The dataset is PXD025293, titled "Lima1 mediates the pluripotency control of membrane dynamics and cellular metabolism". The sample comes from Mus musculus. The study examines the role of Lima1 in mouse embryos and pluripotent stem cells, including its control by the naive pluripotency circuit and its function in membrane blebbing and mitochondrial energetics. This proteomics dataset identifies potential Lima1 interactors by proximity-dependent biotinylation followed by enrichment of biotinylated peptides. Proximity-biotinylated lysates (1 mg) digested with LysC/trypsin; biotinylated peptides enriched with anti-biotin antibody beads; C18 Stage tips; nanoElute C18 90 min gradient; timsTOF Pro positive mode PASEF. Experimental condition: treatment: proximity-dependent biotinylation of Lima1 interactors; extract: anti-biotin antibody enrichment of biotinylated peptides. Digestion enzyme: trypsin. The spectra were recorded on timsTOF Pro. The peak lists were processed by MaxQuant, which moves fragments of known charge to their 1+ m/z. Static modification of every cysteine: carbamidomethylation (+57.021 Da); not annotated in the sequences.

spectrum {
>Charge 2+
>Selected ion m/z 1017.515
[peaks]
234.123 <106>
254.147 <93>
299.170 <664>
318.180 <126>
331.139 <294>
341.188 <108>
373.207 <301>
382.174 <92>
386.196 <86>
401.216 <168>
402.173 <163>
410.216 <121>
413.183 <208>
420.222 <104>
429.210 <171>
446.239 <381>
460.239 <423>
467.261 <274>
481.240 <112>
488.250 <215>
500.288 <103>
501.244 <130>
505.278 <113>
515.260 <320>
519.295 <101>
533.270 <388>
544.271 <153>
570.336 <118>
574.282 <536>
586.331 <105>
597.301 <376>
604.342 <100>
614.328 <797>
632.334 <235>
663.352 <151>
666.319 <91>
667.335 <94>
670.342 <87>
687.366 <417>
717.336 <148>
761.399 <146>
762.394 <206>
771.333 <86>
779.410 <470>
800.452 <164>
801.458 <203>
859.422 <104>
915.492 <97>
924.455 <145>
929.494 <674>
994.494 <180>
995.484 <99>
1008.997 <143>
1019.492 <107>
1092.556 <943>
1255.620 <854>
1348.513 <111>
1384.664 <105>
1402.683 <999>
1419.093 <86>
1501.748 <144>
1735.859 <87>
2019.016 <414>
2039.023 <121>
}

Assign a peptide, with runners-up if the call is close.
ALNFSVFYYEILNSPEK (firm)

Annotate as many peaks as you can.
| m/z | ion |
|---|---|
| 373.207 | y3 +PEK |
| 460.239 | y4 +S |
| 574.282 | y5 +N |
| 687.366 | y6 +L |
| 800.452 | y7 +I |
| 929.494 | y8 +E |
| 1092.556 | y9 +Y |
| 1255.620 | y10 +Y |
| 1402.683 | y11 +F |
| 1501.748 | y12 +V |
| 1735.859 | y14 +FS |
| 299.170 | b3 +ALN |
| 446.239 | b4 +F |
| 533.270 | b5 +S |
| 632.334 | b6 +V |
| 779.410 | b7 +F |
| 670.342 | y6-NH3 |
| 1384.664 | y11-H2O |
| 859.422 | y14-H2O²⁺ |
| 429.210 | b4-NH3 |
| 515.260 | b5-H2O |
| 614.328 | b6-H2O |
| 761.399 | b7-H2O |
| 924.455 | b8-H2O |
| 505.278 | a5 |
| 604.342 | a6 |
| 1008.997 | precursor-NH3²⁺ |
| 481.240 | internal FSVF |